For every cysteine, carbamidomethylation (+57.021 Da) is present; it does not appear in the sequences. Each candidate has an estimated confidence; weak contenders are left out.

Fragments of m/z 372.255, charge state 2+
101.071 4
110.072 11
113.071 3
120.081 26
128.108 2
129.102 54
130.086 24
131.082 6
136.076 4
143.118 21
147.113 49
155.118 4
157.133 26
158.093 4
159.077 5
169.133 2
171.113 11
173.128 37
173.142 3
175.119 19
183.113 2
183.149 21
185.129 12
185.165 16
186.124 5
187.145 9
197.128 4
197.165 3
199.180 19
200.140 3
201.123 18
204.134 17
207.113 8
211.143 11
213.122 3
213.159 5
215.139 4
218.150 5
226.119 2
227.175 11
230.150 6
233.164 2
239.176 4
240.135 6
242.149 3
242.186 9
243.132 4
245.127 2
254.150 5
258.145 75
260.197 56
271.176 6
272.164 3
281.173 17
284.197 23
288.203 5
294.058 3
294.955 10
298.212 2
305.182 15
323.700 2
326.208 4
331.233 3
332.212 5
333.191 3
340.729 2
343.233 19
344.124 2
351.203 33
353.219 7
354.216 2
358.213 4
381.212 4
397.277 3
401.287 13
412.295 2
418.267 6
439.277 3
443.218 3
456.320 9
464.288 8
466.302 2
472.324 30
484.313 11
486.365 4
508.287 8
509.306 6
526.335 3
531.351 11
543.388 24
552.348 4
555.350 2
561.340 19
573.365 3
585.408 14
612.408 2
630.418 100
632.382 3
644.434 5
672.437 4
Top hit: LSGLLIK [35%] or LSGLILK [35%] or ISGIILK [20%]
The I/L forms fit the peaks equally well.
Measured neutral mass: 742.495 Da
Fragment matches, assuming the first: y1 = 147.113, y2 = 260.197, y4 = 486.365, y5 = 543.388, y6 = 630.418, b2 = 201.123, b3 = 258.145, b5 = 484.313, y1-18 = 129.102, y1-17 = 130.086, y2-18 = 242.186, y6-18 = 612.408, b2-18 = 183.113, b3-18 = 240.135, b4-18 = 353.219, b5-18 = 466.302, a2 = 173.128, a3 = 230.150, a5 = 456.320, internal GLL = 284.197

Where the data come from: The material is from Homo sapiens. The protease used was trypsin. Instrument: Q Exactive Plus (fragmentation by HCD).